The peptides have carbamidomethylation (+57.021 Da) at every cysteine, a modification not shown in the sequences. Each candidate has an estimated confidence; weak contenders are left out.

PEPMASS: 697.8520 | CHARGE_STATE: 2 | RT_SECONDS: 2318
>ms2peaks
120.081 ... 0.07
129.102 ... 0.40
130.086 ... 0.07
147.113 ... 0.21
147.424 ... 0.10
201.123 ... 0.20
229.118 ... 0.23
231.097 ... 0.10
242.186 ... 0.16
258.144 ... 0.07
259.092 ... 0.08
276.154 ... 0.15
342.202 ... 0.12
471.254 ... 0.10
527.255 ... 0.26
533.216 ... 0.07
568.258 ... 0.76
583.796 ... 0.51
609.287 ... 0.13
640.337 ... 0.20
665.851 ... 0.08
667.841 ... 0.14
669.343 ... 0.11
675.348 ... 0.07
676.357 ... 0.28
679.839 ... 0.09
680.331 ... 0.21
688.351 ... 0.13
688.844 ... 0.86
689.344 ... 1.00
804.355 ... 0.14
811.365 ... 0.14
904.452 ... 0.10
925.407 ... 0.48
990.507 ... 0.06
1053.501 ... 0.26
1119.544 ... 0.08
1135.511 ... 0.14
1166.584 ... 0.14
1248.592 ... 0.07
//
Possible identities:
* DILKNMAGFEEK - high
Formula: C61H99N15O20S
Precursor mass error: -1.2 ppm
Intensity explained: 71%
Bonds covered: 9 of 11
Order not fixed by the main ion series: M6-A7, G8-F9
Interpreted peaks:
| m/z | ion |
|---|---|
| 147.113 | y1 |
| 276.154 | y2 |
| 609.287 | y5 |
| 811.365 | y7 |
| 925.407 | y8 |
| 1053.501 | y9 |
| 527.255 | y9 2+ |
| 1166.584 | y10 |
| 583.796 | y10 2+ |
| 640.337 | y11 2+ |
| 229.118 | b2 |
| 342.202 | b3 |
| 990.507 | b9 |
| 1119.544 | b10 |
| 1248.592 | b11 |
| 129.102 | y1-H2O |
| 130.086 | y1-NH3 |
| 258.144 | y2-H2O |
| 201.123 | a2 |
| 688.844 | p-H2O 2+ |
| 689.344 | p-NH3 2+ |
| 231.097 | internal EE-CO |
| 242.186 | internal LK |
| 259.092 | internal EE |
| 120.081 | immonium F |

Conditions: Sample conditions: run type: standard. Fragmented using HCD. The sample consists of synthetic peptides.